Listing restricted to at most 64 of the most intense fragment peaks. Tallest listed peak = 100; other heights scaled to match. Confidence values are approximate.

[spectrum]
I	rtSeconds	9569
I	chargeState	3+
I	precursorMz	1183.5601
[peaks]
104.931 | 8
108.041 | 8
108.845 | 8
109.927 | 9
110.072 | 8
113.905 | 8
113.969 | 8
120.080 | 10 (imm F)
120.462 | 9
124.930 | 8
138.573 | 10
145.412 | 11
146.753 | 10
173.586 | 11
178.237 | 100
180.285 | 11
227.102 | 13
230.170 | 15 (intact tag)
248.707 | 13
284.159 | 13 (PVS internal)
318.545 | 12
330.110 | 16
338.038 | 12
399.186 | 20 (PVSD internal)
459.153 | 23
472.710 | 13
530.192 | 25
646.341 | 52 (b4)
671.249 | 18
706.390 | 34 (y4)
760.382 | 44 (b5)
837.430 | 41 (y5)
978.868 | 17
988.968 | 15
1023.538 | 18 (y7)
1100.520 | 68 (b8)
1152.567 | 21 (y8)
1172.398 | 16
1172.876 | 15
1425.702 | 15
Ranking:
  [+229.1629]-GMLDNPNEPVSDLSYFDC[+57.0215]IESVMENSK[+229.1629], probable, 90%
Molecular formula: C146[13C]8H240N34[15N]2O53S3; Explained intensity: 43%; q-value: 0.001; Order not fixed by the main ion series: G1-D4, P6-E8, P9-I19, S21-V22, E24-K27

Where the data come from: The sample material stems from Felis catus. Conditions of this sample: material: kidney cortex. For digestion, trypsin was used. Measured on Orbitrap Fusion Lumos.